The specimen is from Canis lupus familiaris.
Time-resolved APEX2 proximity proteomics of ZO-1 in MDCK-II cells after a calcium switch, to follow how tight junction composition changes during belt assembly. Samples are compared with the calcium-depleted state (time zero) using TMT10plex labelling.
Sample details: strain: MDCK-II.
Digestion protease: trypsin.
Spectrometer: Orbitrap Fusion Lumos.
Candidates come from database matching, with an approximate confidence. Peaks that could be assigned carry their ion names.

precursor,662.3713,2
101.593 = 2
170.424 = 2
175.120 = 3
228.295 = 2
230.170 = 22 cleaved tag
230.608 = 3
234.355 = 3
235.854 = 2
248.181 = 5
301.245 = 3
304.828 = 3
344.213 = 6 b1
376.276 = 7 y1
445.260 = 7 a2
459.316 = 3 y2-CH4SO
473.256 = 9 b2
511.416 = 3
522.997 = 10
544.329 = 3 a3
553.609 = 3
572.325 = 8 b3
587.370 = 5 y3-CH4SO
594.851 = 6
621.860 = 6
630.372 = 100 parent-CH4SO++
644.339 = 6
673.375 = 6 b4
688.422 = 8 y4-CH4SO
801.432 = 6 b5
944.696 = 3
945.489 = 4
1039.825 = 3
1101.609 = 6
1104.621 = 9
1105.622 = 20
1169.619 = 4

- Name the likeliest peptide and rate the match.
    (+229.16)-NEVTQM(+15.99)K(+229.16) | firm

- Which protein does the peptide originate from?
  C-1-tetrahydrofolate synthase, cytoplasmic (MTHFD1, A0A8C0QKM5), residues 92 to 98.

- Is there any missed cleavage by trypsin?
  No.

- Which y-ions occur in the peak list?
  y1.